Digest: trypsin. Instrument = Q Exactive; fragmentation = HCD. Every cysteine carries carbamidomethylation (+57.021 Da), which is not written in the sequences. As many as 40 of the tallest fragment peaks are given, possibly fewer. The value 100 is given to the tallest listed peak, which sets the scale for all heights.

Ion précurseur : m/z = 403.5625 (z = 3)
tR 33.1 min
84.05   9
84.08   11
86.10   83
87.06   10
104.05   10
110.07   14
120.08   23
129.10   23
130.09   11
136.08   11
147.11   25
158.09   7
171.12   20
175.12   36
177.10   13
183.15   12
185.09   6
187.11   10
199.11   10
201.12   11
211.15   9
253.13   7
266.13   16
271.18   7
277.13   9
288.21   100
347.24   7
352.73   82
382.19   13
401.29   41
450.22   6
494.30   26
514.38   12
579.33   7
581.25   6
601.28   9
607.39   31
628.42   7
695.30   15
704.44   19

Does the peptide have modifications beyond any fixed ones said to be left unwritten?
None to report.

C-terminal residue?
Arginine, R.

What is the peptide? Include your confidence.
1) AGHPSMNLLLR (99%)

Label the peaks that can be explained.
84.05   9 ?
84.08   11 ?
86.10   83 imm. L/I
87.06   10 imm. N
104.05   10 imm. M
110.07   14 imm. H
120.08   23 ?
129.10   23 ?
130.09   11 ?
136.08   11 ?
147.11   25 ?
158.09   7 y1-NH3
171.12   20 ?
175.12   36 y1
177.10   13 ?
183.15   12 ?
185.09   6 ?
187.11   10 ?
199.11   10 ?
201.12   11 ?
211.15   9 ?
253.13   7 ?
266.13   16 b3
271.18   7 y2-NH3
277.13   9 ?
288.21   100 y2
347.24   7 ?
352.73   82 ?
382.19   13 ?
401.29   41 y3
450.22   6 b5
494.30   26 ?
514.38   12 y4
579.33   7 ?
581.25   6 b6
601.28   9 ?
607.39   31 ?
628.42   7 y5
695.30   15 b7
704.44   19 ?